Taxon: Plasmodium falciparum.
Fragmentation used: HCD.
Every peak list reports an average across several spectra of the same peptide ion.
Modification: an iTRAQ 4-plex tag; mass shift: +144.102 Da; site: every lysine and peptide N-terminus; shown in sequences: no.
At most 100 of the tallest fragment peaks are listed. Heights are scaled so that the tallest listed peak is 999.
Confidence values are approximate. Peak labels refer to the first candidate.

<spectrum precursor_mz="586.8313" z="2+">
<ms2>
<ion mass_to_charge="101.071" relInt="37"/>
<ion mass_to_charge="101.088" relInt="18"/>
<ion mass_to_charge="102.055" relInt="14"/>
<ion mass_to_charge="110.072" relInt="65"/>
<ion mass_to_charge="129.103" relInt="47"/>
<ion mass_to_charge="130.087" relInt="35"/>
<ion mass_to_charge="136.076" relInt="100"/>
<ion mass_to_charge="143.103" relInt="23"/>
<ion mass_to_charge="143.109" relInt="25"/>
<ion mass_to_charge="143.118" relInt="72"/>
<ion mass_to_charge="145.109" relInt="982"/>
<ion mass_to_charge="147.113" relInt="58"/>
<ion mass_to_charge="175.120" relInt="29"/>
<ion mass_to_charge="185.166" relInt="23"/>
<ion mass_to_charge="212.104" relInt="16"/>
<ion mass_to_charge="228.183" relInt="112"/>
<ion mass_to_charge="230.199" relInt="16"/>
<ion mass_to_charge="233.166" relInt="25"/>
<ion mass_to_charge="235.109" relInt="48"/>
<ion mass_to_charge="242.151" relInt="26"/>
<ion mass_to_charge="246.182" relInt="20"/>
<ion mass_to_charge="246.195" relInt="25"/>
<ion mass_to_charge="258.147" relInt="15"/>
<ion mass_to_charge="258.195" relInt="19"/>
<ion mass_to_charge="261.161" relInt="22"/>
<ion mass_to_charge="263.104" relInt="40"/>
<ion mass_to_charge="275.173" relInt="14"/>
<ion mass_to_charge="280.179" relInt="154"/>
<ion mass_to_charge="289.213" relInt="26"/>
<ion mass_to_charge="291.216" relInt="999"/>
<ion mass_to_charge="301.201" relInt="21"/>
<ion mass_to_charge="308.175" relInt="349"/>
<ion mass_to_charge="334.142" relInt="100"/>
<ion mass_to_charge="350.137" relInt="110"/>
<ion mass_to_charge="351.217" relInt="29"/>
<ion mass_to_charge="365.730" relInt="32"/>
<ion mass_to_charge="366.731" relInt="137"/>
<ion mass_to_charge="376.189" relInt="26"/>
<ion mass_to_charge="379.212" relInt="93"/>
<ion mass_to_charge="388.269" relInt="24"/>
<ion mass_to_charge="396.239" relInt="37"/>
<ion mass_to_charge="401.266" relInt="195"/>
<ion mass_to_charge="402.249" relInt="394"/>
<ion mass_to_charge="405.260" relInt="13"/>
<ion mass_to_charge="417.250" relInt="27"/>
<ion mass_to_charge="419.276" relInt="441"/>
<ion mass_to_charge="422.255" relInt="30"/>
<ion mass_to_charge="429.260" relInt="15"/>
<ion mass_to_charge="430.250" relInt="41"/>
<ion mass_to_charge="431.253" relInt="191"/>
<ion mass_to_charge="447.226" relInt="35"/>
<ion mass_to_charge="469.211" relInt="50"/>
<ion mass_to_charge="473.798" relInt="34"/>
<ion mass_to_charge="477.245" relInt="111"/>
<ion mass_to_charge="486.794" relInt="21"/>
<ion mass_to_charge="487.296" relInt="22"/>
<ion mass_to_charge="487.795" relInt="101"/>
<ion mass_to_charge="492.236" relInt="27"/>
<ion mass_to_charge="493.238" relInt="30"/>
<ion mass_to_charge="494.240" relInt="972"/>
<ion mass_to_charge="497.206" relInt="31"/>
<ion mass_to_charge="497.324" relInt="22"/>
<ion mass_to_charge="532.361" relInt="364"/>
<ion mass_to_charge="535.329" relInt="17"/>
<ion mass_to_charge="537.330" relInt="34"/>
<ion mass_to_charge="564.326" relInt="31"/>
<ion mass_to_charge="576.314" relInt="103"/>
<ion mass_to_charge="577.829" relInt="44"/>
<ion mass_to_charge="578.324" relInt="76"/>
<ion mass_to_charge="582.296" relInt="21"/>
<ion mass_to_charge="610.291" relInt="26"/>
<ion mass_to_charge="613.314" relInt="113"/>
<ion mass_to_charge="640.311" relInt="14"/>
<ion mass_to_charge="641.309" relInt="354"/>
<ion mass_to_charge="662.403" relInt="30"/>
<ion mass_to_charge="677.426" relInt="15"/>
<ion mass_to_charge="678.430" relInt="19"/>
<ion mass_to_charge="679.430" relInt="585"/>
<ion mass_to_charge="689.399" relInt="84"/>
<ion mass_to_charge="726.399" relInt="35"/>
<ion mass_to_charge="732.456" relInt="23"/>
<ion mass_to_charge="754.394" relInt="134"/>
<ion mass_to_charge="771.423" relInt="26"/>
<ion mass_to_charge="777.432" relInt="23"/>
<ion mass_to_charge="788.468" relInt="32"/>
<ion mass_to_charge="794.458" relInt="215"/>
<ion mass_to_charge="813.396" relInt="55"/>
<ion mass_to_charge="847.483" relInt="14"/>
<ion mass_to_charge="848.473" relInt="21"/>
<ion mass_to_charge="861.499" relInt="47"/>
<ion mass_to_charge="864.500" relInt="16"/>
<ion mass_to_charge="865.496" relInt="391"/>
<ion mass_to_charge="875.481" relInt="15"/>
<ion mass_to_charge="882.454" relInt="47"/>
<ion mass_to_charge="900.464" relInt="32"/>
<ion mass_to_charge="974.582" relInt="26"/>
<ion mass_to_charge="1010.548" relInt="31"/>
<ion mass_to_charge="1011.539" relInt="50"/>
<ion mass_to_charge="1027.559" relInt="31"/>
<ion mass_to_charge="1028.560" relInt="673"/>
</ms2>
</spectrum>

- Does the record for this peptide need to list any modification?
  Modifications to report: none.

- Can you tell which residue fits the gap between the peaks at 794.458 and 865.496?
  The distance between the peaks is 71.038, which fits the residue mass of alanine (A), 71.037.

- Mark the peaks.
  291.216 y1
419.276 y2
532.361 y3
679.430 y4
794.458 y5
865.496 y6
308.175 b1
379.212 b2
494.240 b3
641.309 b4
754.394 b5
882.454 b6
401.266 y2-H2O
402.249 y2-NH3
662.403 y4-NH3
777.432 y5-NH3
847.483 y6-H2O
848.473 y6-NH3
280.179 a1
351.217 a2
613.314 a4
726.399 a5
577.829 parent-H2O^2+
578.324 parent-NH3^2+
233.166 int FL-CO
235.109 int DF-CO
242.151 int LQ
261.161 int FL
263.104 int DF
334.142 int ADF
376.189 int DFL
447.226 int ADFL
101.071 Imm-Q
136.076 Imm-Y
145.109 cleaved tag

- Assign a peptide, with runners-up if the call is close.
  YADFLQK - 0.99

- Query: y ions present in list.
  y1, y2, y3, y4, y5 and y6.

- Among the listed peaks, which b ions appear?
  b1, b2, b3, b4, b5 and b6.

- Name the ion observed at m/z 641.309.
  What appears at m/z 641.309 is b4, namely the first 4 residues (YADF), charge 1+.